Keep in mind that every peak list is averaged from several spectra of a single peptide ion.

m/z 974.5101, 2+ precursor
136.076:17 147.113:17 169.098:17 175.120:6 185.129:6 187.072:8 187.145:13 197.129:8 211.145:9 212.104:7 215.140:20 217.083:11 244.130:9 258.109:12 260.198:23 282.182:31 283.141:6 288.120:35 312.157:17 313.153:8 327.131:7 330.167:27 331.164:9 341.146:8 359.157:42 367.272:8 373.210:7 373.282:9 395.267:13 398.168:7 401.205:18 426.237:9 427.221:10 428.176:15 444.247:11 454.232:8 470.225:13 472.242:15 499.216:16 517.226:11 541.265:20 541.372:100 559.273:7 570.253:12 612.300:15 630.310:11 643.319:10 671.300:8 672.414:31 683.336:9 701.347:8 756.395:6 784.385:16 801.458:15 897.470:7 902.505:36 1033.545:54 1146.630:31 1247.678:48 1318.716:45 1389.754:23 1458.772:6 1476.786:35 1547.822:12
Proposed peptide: ITDAASAATLMTEMPAIIK, probability 0.99
Formula: C84H146N20O28S2; Calculated monoisotopic mass: 1947.0057 Da; Matched intensity: 83%; Cleavages seen: 16 of 18
Annotated peaks:
- y1, 147.113
- y2, 260.198
- y3, 373.282
- y5, 541.372
- y6, 672.414
- y7, 801.458
- y8, 902.505
- y9, 1033.545
- y10, 1146.630
- y11, 1247.678
- y12, 1318.716
- y13, 1389.754
- y14, 1476.786
- y15, 1547.822
- b2, 215.140
- b3, 330.167
- b4, 401.205
- b5, 472.242
- b6, 559.273
- b7, 630.310
- b8, 701.347
- y14-H2O, 1458.772
- b2-H2O, 197.129
- b3-H2O, 312.157
- b5-H2O, 454.232
- b6-H2O, 541.265
- b7-H2O, 612.300
- b8-H2O, 683.336
- b9-H2O, 784.385
- b10-H2O, 897.470
- a2, 187.145
- a4, 373.210
- a5, 444.247
- int(PA), 169.098
- int(AI), 185.129
- int(DA), 187.072
- int(TD), 217.083
- int(AAT), 244.130
- int(DAA), 258.109
- int(PAI), 282.182
- int(TDA), 288.120
- int(SAAT), 331.164
- int(TDAA), 359.157
- int(PAII), 395.267

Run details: The analysed material came from Escherichia coli. Fragmented by HCD.